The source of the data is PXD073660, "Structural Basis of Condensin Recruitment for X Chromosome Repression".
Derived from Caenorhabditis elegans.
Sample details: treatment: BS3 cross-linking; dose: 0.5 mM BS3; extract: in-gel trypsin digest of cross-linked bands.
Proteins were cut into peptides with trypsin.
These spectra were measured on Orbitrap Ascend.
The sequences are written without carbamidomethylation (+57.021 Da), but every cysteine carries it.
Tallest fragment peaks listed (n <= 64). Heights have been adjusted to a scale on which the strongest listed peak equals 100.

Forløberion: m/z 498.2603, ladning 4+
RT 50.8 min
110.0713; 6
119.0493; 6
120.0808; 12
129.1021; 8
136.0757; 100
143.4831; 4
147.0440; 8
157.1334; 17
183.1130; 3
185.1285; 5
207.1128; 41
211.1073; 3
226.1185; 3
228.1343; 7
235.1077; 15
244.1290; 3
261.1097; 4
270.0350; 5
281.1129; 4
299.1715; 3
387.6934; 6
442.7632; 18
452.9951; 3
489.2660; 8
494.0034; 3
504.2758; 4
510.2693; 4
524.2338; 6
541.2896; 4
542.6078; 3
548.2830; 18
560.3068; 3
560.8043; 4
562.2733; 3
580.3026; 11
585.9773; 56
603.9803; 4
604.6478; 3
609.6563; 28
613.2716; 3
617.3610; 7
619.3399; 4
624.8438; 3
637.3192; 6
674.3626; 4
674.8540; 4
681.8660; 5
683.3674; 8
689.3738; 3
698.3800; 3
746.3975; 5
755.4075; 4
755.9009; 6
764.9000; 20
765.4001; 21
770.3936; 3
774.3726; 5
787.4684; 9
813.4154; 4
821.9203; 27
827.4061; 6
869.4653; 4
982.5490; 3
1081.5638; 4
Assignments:
281.1129 y(2) +FD
524.2338 y(4) +DK
637.3192 y(5) +I
774.3726 y(6) +H
387.6934 y(6)^2
1081.5638 y(9) +PPL
541.2896 y(9)^2
619.3399 y(10)^2 +R
683.3674 y(11)^2 +Q
764.9000 y(12)^2 +Y
510.2693 y(12)^3
821.9203 y(13)^2 +N
548.2830 y(13)^3
585.9773 y(14)^3 +L
609.6563 y(15)^3 +A
235.1077 b(2) +YA
674.3626 y(11)-18^2
674.8540 y(11)-17^2
755.9009 y(12)-18^2
207.1128 a(2)
494.0034 prec-17^4
157.1334 int. AL-28
185.1285 int. AL
228.1343 int. LN
244.1290 int. DK
299.1715 int. ALN
562.2733 int. NYQR
110.0713 immonium H
120.0808 immonium F
136.0757 immonium Y
765.4001 y(12)^2+i
Matches:
  YALNYQRPPLHIDKFD (almost certain)
Modifications: none
Calculated mass: 1989.0108 Da
Precursor mass error: +0.6 ppm
Share of listed intensity explained: 73%
Bonds covered: 11 of 15
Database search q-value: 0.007
From protein: Mitotic chromosome and X-chromosome-associated protein mix-1 (mix-1, Q09591)
Residues: 507-522
Neutral mass: 1989.012 Da
Residues the ladder does not order: P8-L10, D13-K14, F15-D16